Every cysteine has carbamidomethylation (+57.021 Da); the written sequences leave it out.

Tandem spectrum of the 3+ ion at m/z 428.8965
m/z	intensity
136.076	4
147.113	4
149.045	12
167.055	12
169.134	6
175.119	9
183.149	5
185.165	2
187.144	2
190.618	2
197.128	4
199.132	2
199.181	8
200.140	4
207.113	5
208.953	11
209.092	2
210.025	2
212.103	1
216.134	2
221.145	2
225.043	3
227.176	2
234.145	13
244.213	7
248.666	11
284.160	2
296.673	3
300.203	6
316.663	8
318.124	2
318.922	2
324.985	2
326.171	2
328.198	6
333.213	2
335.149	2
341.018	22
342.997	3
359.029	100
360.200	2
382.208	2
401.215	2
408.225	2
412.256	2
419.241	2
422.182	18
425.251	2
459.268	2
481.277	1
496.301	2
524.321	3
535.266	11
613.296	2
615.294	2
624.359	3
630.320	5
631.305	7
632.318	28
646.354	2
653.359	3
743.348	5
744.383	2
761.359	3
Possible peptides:
1. AKQPVEPLSCR (very high)
Mods: only the fixed ones
Chemical formula: C54H93N17O17S
Monoisotopic mass: 1283.6656 Da
Matched intensity: 28%
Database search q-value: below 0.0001
Protein match: Type A flavoprotein, putative (EHI_159860, C4LX61)
Location: 374-384
Species: Entamoeba histolytica
Precursor neutral mass: 1283.668 Da
Stretches of unproven order: A1-K2
Peaks accounted for: 175.119 y1, 200.140 b2, 300.203 a3, 316.663 y5^2+, 318.124 y2-NH3, 326.171 PVE internal, 328.198 b3, 335.149 y2, 408.225 b4-NH3, 422.182 y3, 425.251 b4, 524.321 b5, 535.266 y4, 615.294 y5-NH3, 632.318 y5, 653.359 b6, 743.348 y6-H2O, 761.359 y6

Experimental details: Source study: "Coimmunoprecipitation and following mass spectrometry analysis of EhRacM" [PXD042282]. Taxonomy: Entamoeba histolytica HM-1:IMSS. Experimental condition: strain: HM-1:IMSS; material: trophozoites; genotype: empty vector (pEhEx-HA mock); treatment: DSP crosslinking; medium: BIS medium; extract: anti-HA co-immunoprecipitation eluate. Protein digestion was performed with trypsin. Which instrument? Orbitrap Fusion Lumos.